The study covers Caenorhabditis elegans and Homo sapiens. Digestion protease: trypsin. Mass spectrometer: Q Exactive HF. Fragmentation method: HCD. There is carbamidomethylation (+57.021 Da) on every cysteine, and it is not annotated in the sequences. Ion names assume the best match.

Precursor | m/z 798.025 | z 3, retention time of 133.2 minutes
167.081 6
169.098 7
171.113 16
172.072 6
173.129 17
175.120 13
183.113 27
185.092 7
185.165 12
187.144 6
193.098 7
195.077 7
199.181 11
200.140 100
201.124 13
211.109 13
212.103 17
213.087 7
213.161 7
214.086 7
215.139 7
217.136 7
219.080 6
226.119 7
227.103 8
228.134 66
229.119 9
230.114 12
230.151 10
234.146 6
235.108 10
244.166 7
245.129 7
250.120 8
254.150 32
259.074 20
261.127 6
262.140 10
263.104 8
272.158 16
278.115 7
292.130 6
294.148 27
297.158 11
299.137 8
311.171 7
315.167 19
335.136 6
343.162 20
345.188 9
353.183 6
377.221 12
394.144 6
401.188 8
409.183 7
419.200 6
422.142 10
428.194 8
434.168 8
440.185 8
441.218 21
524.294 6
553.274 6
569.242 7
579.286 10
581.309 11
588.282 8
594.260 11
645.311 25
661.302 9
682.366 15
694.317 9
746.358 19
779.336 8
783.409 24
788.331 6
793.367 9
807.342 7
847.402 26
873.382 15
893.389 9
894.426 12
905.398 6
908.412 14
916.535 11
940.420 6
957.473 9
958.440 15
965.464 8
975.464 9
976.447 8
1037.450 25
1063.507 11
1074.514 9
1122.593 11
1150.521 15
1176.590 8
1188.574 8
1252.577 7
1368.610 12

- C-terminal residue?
  Lysine, written K.

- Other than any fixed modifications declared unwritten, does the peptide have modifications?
  Yes, list oxidation on M19.

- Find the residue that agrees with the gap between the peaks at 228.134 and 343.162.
  Spacing 115.028 -> aspartate (D), residue mass 115.027.

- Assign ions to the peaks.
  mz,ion
200.140,a2
211.109,b2-NH3
228.134,b2
230.151,y2-CH4SO
294.148,y2
315.167,a3
335.136,int NGY
343.162,b3
377.221,y3-CH4SO
434.168,int DFNG
441.218,y3
581.309,y5-CH4SO
588.282,y4
645.311,y5
661.302,b6
746.358,y6
783.409,y7-CH4SO
807.342,b7-NH3
847.402,y7
893.389,b8-H2O
958.440,y8-NH3
975.464,y8
1188.574,y10-CH4SO
1252.577,y10

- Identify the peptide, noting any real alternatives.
  1) NIDFNGYSTQNYQTTGFFM(+15.99)K - secure

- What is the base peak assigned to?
  m/z 200.140 represents a2, namely the first 2 residues (NI), charge 1+, minus CO.

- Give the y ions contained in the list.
  y2, y3, y4, y5, y6, y7, y8 and y10.

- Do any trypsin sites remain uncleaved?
  No site was missed.

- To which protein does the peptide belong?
  CUB_2 domain-containing protein (CELE_F54E2.1, Q9TXK1, Caenorhabditis elegans), residues 237 to 256.